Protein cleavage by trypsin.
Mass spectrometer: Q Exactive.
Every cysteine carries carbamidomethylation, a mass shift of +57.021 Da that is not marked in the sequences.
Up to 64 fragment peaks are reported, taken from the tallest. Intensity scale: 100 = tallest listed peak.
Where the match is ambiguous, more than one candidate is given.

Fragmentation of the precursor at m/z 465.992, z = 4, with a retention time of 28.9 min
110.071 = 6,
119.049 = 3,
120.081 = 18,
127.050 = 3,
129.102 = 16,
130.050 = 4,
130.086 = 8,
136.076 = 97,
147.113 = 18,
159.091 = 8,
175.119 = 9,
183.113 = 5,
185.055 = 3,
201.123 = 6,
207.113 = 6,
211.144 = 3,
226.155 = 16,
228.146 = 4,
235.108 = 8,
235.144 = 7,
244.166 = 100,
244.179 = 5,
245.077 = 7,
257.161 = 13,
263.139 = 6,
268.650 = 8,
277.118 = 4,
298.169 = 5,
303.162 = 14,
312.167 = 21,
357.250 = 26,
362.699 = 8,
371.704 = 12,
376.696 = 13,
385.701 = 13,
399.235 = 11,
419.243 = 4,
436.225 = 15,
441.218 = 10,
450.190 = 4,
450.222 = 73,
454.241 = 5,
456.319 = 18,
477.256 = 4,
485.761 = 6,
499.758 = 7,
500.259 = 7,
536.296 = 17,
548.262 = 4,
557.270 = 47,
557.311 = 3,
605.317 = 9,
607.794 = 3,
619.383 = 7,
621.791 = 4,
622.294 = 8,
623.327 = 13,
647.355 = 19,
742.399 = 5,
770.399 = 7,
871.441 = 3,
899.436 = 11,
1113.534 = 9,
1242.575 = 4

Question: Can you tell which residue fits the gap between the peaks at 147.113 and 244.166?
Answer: Observed 97.053, residue mass 97.053, matched to proline (P).

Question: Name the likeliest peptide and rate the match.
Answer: RIEHSFEVDEYVLPK
How sure: 0.99

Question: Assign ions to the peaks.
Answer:
110.071: imm H
120.081: imm F
129.102: y(1)-H2O
130.086: y(1)-NH3
136.076: imm Y
147.113: y(1)
207.113: int SF-CO
211.144: int LP
226.155: y(2)-H2O
235.108: int SF
235.144: int YV-CO
244.166: y(2)
245.077: int DE
263.139: int YV
268.650: b(4)^2
277.118: int FE
303.162: b(5)-H2O^2
312.167: b(5)^2
357.250: y(3)
376.696: b(6)-H2O^2
385.701: b(6)^2
399.235: b(3)
441.218: b(7)-H2O^2
450.222: b(7)^2
456.319: y(4)
499.758: b(8)^2
500.259: b(8)^2+i
536.296: b(4)
548.262: b(9)-H2O^2
557.270: b(9)^2
605.317: b(5)-H2O
619.383: y(5)
621.791: b(10)^2
623.327: b(5)
742.399: a(6)
770.399: b(6)
871.441: a(7)
899.436: b(7)
1113.534: b(9)
1242.575: b(10)

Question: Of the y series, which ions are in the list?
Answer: y1, y2, y3, y4 and y5.

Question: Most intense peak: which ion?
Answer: The annotation at m/z 244.166 is y(2), which stands for the last 2 residues (PK), charge 1+.

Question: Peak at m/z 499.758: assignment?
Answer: Peak m/z 499.758 -> b(8)^2: the first 8 residues (RIEHSFEV), charge 2+.

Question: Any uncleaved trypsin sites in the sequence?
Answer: Number missed: 1, directly after R1.